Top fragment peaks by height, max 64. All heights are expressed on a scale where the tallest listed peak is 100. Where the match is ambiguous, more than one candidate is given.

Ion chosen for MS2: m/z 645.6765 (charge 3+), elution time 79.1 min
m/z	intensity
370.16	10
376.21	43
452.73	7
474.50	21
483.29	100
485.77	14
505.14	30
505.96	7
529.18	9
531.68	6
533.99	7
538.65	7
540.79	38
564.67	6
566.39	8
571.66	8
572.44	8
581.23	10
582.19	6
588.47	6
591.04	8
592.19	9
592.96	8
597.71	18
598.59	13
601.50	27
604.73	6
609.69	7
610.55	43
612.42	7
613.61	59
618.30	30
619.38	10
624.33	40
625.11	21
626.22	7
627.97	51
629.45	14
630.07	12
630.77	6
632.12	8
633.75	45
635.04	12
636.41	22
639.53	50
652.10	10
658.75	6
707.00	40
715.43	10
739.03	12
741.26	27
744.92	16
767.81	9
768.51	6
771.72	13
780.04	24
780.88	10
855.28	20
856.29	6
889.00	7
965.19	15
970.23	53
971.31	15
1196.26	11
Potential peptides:
1. (tmt)-VAEVLNDPESM(ox)EK(tmt): 99%
Calculated mass: 1934.0072 Da; Precursor mass error: +0.2 ppm; Intensity explained: 49%; Backbone bonds with an ion: 10 of 12; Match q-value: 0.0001; Protein: Kinesin light chain 1 (Klc1, O88447); Taxon: Mus musculus; Observed mass: 1934.008 Da; Residues whose order the peaks leave open: V1-A2, P8-E9
Annotation:
370.16	10	y4++
376.21	43	y1+
452.73	7	?
474.50	21	?
483.29	100	y6++
485.77	14	b7++
505.14	30	y2+
505.96	7	y2+ isotope
529.18	9	b3+
531.68	6	y7-H2O++
533.99	7	?
538.65	7	?
540.79	38	y7++
564.67	6	?
566.39	8	?
571.66	8	?
572.44	8	?
581.23	10	?
582.19	6	?
588.47	6	?
591.04	8	?
592.19	9	?
592.96	8	?
597.71	18	y8++
598.59	13	?
601.50	27	?
604.73	6	?
609.69	7	?
610.55	43	?
612.42	7	?
613.61	59	?
618.30	30	?
619.38	10	?
624.33	40	?
625.11	21	?
626.22	7	?
627.97	51	b4+
629.45	14	?
630.07	12	?
630.77	6	?
632.12	8	?
633.75	45	?
635.04	12	y3-NH3+
636.41	22	?
639.53	50	precursor-H2O+++
652.10	10	y3+
658.75	6	?
707.00	40	?
715.43	10	?
739.03	12	y4+
741.26	27	b5+
744.92	16	?
767.81	9	?
768.51	6	y11++
771.72	13	?
780.04	24	b12++
780.88	10	?
855.28	20	b6+
856.29	6	b6+ isotope
889.00	7	?
965.19	15	y6+
970.23	53	b7+
971.31	15	b7+ isotope
1196.26	11	b9+

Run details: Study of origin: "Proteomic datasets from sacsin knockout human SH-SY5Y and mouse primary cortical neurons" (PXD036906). Sample species: Mus musculus. The enzyme used for digestion was trypsin. Tandem mass spectra were obtained by CID. Fragment tolerance: 0.5 m/z.